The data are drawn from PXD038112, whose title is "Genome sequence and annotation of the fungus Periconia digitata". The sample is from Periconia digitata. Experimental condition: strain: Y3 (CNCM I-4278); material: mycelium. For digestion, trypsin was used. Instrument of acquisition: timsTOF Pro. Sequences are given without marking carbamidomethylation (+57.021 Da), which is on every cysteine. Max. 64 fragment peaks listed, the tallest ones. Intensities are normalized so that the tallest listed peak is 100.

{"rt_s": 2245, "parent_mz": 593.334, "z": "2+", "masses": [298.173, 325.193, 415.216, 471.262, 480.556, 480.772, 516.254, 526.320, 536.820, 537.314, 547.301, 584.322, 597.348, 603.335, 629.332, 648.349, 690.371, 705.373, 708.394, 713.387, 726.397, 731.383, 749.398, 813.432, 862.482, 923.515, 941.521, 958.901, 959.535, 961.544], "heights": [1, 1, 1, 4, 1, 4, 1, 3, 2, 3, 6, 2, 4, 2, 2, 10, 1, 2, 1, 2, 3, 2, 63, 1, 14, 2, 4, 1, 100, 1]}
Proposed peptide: [Acetyl]-ALPITTIAESK, 99%
Modified residues: acetylation on the N-terminus | Formula: C53H92N12O18 | Theoretical neutral mass: 1184.6653 Da | Share of listed intensity explained: 87% | Backbone bonds with an ion: 6 of 10 | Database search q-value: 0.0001 | Protein match: RuvB-like helicase (PDIGIT_LOCUS6765, A0A9W4UEV0) | Species: Periconia digitata | Order not shown by the fragments: I7-K11
Explained peaks: 415.216 int. TIAE, 471.262 y9-H2O++, 526.320 int. PITTI, 536.820 y10++, 547.301 y5, 584.322 precursor-H2O++, 648.349 y6, 731.383 y7-H2O, 749.398 y7, 862.482 y8, 941.521 y9-H2O, 959.535 y9